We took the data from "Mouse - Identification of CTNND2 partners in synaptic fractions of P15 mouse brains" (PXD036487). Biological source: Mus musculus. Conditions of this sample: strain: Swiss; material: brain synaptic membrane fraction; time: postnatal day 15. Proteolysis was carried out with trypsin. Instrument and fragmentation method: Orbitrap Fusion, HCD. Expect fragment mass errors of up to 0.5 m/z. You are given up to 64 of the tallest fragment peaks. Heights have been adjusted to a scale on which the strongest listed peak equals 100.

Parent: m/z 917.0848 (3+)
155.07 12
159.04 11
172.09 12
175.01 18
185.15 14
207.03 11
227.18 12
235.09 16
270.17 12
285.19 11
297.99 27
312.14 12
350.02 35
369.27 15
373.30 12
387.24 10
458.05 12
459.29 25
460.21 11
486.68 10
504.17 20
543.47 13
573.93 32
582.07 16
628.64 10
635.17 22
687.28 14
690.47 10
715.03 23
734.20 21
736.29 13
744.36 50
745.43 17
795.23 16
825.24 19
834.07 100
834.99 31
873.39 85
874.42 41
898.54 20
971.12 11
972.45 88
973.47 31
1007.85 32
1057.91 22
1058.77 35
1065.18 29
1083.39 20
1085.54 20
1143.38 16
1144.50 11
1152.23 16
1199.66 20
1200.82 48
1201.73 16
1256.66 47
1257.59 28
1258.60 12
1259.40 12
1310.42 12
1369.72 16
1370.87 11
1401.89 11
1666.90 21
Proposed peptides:
1. MCDPGMTAFEPEALGNLVEGLDFHR, 0.99
Modified residues: none
Molecular formula: C119H181N31O38S3
Calculated monoisotopic mass: 2748.2346 Da
Matched intensity: 65%
Protein's organism: Mus musculus
Observed mass: 2748.233 Da
Explained peaks: 834.07 y15(2+); 972.45 y8; 873.39 y7; 744.36 y6; 1200.82 y22(2+); 1256.66 y11; 874.42 y7+i; 350.02 b3; 1007.85 y18(2+); 973.47 y8+i; 1257.59 y11+i; 459.29 y3; 635.17 b6; 1057.91 y19(2+); 1666.90 y15; 1085.54 y9; 1199.66 y10; 898.54 y16(2+); 1083.39 b10; 504.17 b5; 175.01 y1; 745.43 y6+i; 1152.23 y21(2+); 235.09 b2; 1369.72 y12; 687.28 y5; 736.29 b7; 543.47 y9(2+); 312.14 y2; 1370.87 y12+i; 207.03 a2; 486.68 y8(2+)